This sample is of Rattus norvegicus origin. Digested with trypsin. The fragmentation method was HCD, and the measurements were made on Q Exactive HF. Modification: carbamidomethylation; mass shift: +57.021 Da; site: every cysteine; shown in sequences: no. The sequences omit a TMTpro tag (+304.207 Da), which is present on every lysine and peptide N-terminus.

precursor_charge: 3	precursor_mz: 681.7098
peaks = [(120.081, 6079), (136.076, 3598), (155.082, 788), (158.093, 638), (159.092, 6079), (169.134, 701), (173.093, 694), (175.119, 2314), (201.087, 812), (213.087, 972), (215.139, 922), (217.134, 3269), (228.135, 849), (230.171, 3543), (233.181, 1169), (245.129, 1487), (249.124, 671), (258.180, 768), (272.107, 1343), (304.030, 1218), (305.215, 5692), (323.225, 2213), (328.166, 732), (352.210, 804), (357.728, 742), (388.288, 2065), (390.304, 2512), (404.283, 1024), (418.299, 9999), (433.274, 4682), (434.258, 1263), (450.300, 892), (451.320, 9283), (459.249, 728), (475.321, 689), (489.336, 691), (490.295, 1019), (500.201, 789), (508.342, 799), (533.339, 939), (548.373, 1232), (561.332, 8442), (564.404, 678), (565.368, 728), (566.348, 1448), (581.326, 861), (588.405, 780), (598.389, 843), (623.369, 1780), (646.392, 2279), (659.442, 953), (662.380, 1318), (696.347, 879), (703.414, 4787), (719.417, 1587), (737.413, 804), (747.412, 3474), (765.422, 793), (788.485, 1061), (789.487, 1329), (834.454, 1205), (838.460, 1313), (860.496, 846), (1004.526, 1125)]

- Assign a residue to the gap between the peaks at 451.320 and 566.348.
  A gap of 115.028 fits aspartate (D), residue mass 115.027.

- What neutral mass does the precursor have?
  The value is 2042.108 Da, the product of (m/z − 1.00728) and 3.

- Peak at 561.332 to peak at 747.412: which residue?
  The gap amounts to 186.080; the matching residue is tryptophan (W) at residue mass 186.079.

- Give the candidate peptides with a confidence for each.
  QQWITPFTNGDK (confidence 99%)

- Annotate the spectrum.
  y1 451.32
b2 561.33
immonium F 120.08
immonium W 159.09
whole tag 305.22
b1 433.27
b3 747.41
y3 623.37
a3 719.42
y2 566.35
y5 838.46
a2 533.34
b4 860.50
y4 737.41

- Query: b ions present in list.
  b1, b2, b3 and b4.

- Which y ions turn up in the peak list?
  y1, y2, y3, y4 and y5.

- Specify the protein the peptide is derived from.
  Short-chain specific acyl-CoA dehydrogenase, mitochondrial (Acads, P15651), residues 137 to 148.

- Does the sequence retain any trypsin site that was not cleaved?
  No, none.